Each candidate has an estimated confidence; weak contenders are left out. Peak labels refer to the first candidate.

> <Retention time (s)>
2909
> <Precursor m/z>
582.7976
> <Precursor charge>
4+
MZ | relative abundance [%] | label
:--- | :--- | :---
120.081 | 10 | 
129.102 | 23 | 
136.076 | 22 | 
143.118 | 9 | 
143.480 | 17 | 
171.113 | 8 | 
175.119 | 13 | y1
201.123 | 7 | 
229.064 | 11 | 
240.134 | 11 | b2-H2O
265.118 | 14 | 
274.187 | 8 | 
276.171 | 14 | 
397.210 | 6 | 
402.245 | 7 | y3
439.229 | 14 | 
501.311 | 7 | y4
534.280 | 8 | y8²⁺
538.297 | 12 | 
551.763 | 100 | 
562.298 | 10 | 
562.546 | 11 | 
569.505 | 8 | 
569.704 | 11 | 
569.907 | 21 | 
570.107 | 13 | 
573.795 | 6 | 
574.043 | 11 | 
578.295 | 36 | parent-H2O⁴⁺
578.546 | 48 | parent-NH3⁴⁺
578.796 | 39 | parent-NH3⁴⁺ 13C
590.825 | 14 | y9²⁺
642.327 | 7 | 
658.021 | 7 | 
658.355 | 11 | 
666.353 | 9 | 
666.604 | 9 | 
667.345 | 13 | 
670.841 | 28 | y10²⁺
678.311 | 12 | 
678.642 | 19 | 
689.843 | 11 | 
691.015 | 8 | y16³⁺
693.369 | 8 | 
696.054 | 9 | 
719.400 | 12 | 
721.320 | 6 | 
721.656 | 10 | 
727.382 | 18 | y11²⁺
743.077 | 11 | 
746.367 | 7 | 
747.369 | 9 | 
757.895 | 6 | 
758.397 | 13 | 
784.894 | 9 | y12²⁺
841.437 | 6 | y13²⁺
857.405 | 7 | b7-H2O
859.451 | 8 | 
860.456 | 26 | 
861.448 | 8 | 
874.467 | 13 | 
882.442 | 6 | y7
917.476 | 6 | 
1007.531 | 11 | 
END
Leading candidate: EKIEM[Oxidation]LDLC[Carbamidomethyl]LK[Carbamidomethyl]DHEVNIR
Match confidence: medium, 80%
Neutral mass: 2327.161 Da

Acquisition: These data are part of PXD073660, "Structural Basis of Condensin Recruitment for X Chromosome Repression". organism=Caenorhabditis elegans. Recorded for this sample: treatment: BS3 cross-linking; dose: 0.5 mM BS3; extract: in-gel trypsin digest of cross-linked bands. Digest: trypsin. Mass spectrometer: Orbitrap Ascend.